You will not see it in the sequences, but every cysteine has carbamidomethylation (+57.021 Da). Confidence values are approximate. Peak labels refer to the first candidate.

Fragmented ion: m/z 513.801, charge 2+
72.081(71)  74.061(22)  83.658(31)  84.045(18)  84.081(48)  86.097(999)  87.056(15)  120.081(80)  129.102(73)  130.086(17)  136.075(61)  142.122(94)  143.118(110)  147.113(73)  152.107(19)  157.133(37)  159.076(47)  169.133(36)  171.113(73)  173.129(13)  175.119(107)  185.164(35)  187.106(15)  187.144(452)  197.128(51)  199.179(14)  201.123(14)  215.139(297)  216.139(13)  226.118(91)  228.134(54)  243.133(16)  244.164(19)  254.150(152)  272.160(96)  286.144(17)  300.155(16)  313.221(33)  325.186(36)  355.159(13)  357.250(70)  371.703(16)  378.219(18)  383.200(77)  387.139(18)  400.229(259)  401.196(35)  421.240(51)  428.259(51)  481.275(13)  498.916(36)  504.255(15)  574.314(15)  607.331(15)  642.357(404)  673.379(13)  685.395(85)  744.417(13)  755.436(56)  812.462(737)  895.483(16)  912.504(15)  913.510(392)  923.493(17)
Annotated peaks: {"86.097": "L/I immonium", "812.462": "y(7)", "187.144": "a(2)", "642.357": "y(5)", "913.510": "y(8)", "215.139": "b(2)", "400.229": "y(3)", "254.150": "b(3)-H2O", "143.118": "GI-CO internal", "175.119": "y(1)", "272.160": "b(3)", "226.118": "PQ internal", "383.200": "y(3)-NH3", "171.113": "GI internal", "755.436": "y(6)", "197.128": "b(2)-H2O", "159.076": "TG internal", "74.061": "T immonium", "244.164": "a(3)", "84.045": "E-H2O immonium", "378.219": "y(6)²⁺", "243.133": "IE internal", "300.155": "GIE internal"}
Best candidate: ITGIELPQR (99%)
Elemental formula: C45H79N13O14; Intensity explained: 76%; Bond coverage: 6 of 8; Observed mass: 1025.587 Da; Order taken from the database: E5-L6, P7-Q8

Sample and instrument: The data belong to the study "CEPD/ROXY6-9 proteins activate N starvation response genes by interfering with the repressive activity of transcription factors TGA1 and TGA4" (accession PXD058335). The sample is from Arabidopsis thaliana. Conditions of this sample: strain: Col-0; material: root; treatment: biotin 150 µM, 1 h; extract: streptavidin pull-down of biotinylated proteins. The digesting enzyme was trypsin. Tandem mass spectra were obtained on Q Exactive HF. Where isotope peaks gave a fragment's charge, it was converted to its singly charged m/z.